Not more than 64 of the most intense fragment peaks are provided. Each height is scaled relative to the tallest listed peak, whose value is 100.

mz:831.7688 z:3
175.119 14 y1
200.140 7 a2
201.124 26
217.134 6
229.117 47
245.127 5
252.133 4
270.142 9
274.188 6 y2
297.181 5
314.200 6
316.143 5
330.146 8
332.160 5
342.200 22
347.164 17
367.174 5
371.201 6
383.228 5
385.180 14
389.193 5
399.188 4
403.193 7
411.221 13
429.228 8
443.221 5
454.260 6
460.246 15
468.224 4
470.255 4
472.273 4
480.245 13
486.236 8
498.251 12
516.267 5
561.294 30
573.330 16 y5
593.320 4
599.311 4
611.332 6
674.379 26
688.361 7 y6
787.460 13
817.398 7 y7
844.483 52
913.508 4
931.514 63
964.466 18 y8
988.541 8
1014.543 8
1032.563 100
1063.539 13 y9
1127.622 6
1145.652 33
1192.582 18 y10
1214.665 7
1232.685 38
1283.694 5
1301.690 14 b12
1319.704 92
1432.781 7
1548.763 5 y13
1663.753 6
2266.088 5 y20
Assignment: NLPFSATVDDLKEVFEDAVEVR
Confidence: 90%
Calculated mass: 2492.2435 Da; Error: +16.5 ppm; From protein: Nucleolin (ncl, A0A671Z3U5); Location: 364-385; Precursor neutral mass: 2492.285 Da

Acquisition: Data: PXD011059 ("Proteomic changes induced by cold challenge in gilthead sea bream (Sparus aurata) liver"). The biological material was derived from Sparus aurata. The sample: material: liver (pool of three fish); time: t1 (end of 4-week cooling to 11 °C); medium: experimental feed formulation; setting: recirculating aquaculture system tanks; extract: urea/thiourea/CHAPS protein extract, filter-aided tryptic digest. Digestion was done with trypsin. MS used: Q-Tof Ultima.